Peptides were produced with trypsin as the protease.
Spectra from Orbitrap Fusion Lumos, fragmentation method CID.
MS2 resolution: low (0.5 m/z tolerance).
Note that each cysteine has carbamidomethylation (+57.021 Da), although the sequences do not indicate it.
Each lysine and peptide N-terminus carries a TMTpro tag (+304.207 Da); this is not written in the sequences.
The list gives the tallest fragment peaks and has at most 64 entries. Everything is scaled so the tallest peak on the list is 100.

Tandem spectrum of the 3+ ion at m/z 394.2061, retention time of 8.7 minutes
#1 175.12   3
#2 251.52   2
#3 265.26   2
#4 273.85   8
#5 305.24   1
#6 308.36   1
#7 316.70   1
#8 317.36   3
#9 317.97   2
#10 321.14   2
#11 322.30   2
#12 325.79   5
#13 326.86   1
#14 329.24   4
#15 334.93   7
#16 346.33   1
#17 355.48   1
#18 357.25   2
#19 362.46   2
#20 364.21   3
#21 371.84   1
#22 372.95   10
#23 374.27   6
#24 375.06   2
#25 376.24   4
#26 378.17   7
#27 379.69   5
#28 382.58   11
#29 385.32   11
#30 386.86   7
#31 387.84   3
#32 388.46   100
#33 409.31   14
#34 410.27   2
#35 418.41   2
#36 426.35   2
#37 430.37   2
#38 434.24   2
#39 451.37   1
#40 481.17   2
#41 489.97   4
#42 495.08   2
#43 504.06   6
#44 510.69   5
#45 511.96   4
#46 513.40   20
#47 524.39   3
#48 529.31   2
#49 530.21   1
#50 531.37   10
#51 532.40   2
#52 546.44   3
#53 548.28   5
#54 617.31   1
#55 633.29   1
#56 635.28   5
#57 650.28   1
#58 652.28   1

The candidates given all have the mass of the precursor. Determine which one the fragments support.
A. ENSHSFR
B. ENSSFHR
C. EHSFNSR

The answer is A.

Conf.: firm
Peak labels: y1 at 175.12, y3 at 409.31, y4 2+ at 273.85, y5 2+ at 317.36, y6 2+ at 374.27, b1 at 434.24, b2 at 548.28, b3 at 635.28, b4 2+ at 386.86, b5 2+ at 430.37, b2-NH3 at 531.37, parent-H2O 3+ at 388.46, y3 M+1 at 410.27, b2-NH3 M+1 at 532.40